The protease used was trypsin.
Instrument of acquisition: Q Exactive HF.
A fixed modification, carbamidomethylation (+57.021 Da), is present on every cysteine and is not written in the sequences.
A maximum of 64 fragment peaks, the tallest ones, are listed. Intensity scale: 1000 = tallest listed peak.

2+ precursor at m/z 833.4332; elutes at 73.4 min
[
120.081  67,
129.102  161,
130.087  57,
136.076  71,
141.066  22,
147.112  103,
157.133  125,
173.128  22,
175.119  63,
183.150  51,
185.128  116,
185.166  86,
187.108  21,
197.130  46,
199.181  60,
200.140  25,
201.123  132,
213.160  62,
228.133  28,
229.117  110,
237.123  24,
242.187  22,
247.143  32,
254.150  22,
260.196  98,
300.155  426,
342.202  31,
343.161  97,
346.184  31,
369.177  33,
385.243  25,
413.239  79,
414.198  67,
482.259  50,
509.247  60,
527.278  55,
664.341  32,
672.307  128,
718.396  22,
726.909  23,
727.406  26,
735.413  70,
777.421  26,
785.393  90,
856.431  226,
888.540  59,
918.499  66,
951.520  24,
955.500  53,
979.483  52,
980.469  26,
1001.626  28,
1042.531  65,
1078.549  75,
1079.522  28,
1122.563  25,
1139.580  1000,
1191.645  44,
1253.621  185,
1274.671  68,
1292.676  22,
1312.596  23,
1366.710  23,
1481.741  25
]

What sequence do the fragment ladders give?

Precursor m/z 833.4332, charge 2+, neutral mass 1664.852 Da.

From a start of water plus a proton (19.018), the y ions read from the C-terminal end:
y1 175.119: +156.101 = R
y3 346.184: +171.065 = a mass that would fit G + N
y4 509.247: +163.063 = Y
y5 672.307: +163.060 = Y
y6 785.393: +113.086 = L/I
y7 856.431: +71.038 = A
y8 955.500: +99.069 = V
y9 1042.531: +87.031 = S
y10 1139.580: +97.049 = P
y11 1253.621: +114.041 = N
y12 1366.710: +113.089 = L/I
y13 1481.741: +115.031 = D
Subtract the last y ion from the whole peptide (MH+): 184.12 = a mass that would fit A + L/I

b ions: N-terminus first, starting mass one proton (1.007):
b2 185.128: +184.121 = a mass that would fit A + L/I
b3 300.155: +115.027 = D
b4 413.239: +113.084 = L/I
b5 527.278: +114.039 = N

What the steps support is [gap 184.121]DLNPSVALYY[gap 171.065]R; they leave the rest open. Each L may be isoleucine.

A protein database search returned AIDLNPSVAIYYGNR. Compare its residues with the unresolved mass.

184.121 = AI (calculated 184.121)
171.065 = GN (calculated 171.064)
The whole peptide comes to 1664.852 Da, against 1664.852 measured.

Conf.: very high, 99%
Peak assignments:
- 1139.580: y10
- 300.155: b3
- 856.431: y7
- 1253.621: y11
- 201.123: internal-ID-CO
- 672.307: y5
- 157.133: a2
- 185.128: b2
- 229.117: internal-ID
- 343.161: internal-DLN
- 785.393: y6
- 413.239: b4
- 136.076: immonium Y
- 1042.531: y9
- 175.119: y1
- 509.247: y4
- 527.278: b5
- 955.500: y8
- 342.202: internal-IDL
- 346.184: y3
- 228.133: internal-LN
- 200.140: internal-LN-CO
- 1122.563: y10-NH3
- 385.243: a4
- 1481.741: y13
- 1366.710: y12
- 187.108: internal-SV